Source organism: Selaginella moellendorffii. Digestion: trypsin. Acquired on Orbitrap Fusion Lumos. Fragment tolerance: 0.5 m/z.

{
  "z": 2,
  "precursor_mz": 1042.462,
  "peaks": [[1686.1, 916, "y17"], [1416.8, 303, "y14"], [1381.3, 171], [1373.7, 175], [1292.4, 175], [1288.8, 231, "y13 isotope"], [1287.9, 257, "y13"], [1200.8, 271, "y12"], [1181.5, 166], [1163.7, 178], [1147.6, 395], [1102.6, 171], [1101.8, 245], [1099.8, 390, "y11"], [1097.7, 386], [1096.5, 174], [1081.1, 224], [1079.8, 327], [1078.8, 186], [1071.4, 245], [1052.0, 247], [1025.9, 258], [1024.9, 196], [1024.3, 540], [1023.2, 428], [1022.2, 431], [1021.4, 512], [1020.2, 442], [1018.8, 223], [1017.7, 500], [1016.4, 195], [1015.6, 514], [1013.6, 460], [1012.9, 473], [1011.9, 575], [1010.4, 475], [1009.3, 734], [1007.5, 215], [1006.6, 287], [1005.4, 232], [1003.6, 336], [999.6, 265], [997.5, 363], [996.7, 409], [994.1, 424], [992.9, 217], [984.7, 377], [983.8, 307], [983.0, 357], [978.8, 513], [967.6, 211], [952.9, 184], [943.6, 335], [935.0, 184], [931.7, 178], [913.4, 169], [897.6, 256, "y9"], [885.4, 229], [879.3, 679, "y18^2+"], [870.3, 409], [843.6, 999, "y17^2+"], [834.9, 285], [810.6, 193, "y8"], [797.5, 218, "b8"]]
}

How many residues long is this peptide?
Residues: 21.

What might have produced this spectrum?
- VVEAPATESTSDSSGSSETDK | 99%